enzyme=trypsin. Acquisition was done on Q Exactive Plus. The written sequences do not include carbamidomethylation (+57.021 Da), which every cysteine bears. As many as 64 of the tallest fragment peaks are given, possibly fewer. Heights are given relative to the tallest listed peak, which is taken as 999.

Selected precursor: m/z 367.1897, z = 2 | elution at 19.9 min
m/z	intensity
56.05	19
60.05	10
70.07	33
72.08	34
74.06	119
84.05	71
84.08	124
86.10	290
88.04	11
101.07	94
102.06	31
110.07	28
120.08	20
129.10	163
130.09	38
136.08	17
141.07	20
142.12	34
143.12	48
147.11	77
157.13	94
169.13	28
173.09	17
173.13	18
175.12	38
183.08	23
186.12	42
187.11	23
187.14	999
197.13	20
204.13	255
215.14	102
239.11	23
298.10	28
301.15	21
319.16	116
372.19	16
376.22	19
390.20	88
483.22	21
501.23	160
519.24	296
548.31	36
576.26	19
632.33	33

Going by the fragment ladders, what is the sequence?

Precursor at m/z 367.1897 and 2+, hence neutral mass 732.365 Da.

The y series is read from the C-terminus and starts from water plus a proton (19.018):
y1 147.11: +128.09 = K
y2 204.13: +57.02 = G
y3 319.16: +115.03 = perhaps D
y4 390.20: +71.04 = A
y5 519.24: +129.04 = E
y6 632.33: +113.09 = L/I
MH+ - last y ion: 101.04 = T

Putting the steps together: TLEA(115.03 Da)GK. This is not a full sequence. Leu and Ile weigh the same, so both are written L.

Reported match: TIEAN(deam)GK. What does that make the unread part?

Gap 115.03 -> N(deam) (115.027)
Its calculated mass is 732.365 Da, and the precursor gives 732.365.

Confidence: very high, 99%
Ion assignments: {"74.06": "a1", "84.05": "Imm-E-H2O", "84.08": "Imm-K-NH3", "86.10": "Imm-L/I", "102.06": "Imm-E", "129.10": "y1-H2O", "130.09": "y1-NH3", "147.11": "y1", "186.12": "y2-H2O", "187.11": "y2-NH3", "187.14": "a2", "197.13": "b2-H2O", "204.13": "y2", "215.14": "b2", "301.15": "y3-H2O", "319.16": "y3", "372.19": "y4-H2O", "390.20": "y4", "501.23": "y5-H2O", "519.24": "y5", "632.33": "y6"}